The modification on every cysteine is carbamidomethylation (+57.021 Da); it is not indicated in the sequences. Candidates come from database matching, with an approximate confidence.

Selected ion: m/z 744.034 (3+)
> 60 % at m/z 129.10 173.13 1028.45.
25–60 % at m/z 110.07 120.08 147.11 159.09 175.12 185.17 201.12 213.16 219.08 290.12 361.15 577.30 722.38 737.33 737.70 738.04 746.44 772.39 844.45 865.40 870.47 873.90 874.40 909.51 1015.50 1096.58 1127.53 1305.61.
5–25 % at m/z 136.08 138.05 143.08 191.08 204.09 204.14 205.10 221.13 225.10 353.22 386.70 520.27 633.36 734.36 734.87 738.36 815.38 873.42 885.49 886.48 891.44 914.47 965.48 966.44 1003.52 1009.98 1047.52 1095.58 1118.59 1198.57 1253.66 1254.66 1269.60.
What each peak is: 147.11 y1, 204.14 y2, 577.30 y5, 844.45 y8, 891.44 y16 2+, 1015.50 y18 2+, 201.12 b2, 129.10 y1-H2O, 1118.59 y10-NH3, 173.13 a2, 738.04 precursor-H2O 3+, 738.36 precursor-NH3 3+, 120.08 imm F, 136.08 imm Y
Call: TVTFEDVSESYKPGIPFEGK
Chance of being right: 90%
Mods: none
Measured neutral mass: 2229.080 Da

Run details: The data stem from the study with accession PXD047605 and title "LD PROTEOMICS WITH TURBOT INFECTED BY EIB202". The sample is from Scophthalmus maximus. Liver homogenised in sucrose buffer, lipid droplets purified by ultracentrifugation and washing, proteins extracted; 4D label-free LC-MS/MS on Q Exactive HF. Conditions of this sample: material: liver lipid droplets; time: 48 hours post-injection; treatment: PBS injection (control). Peptides were generated by digestion with trypsin. How were the spectra acquired? On Q Exactive HF, using HCD.